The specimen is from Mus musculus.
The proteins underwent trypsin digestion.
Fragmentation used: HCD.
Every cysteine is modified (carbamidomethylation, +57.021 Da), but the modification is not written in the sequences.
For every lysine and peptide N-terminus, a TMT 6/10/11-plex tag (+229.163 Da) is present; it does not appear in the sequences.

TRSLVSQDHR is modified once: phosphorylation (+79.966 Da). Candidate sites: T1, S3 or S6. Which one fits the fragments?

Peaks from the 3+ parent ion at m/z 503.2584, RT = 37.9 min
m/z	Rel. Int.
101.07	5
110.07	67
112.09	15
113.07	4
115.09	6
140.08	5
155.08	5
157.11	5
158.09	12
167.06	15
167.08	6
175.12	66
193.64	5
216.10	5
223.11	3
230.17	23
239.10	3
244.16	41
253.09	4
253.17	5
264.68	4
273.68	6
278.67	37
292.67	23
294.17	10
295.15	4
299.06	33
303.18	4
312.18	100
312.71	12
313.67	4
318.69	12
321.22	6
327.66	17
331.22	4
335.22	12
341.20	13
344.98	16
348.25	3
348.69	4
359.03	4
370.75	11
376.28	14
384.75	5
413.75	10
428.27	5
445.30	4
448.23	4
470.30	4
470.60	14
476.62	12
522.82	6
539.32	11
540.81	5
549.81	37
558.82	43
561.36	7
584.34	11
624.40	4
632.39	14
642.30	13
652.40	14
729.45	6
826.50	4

The site is S3, that is, TRS(+79.97)LVSQDHR. Ion(s) b(2)^2 at 244.16 and b(1) at 331.22: match for S3, no match for T1. Judged by b(3)^2 at 327.66 and y(5) at 642.30, the fit is to S3 and not to S6.

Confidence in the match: secure, 99%
Labelled peaks:
- y(1), 175.12
- y(2), 312.18
- y(5), 642.30
- b(1), 331.22
- b(2)^2, 244.16
- b(3)^2, 327.66
- y(1)-H2O, 157.11
- y(1)-NH3, 158.09
- y(2)-H2O, 294.17
- y(2)-NH3, 295.15
- b(2)-NH3, 470.30
- b(3)-H3PO4^2, 278.67
- b(4)-H3PO4^2, 335.22
- b(5)-H3PO4^2, 384.75
- b(6)-H3PO4^2, 428.27
- b(8)-H3PO4^2, 549.81
- p-H3PO4^3, 470.60
- internal SQ, 216.10
- internal DH, 253.09
- immonium Q, 101.07
- immonium H, 110.07
- immonium R-NH3, 112.09
- cleaved tag, 230.17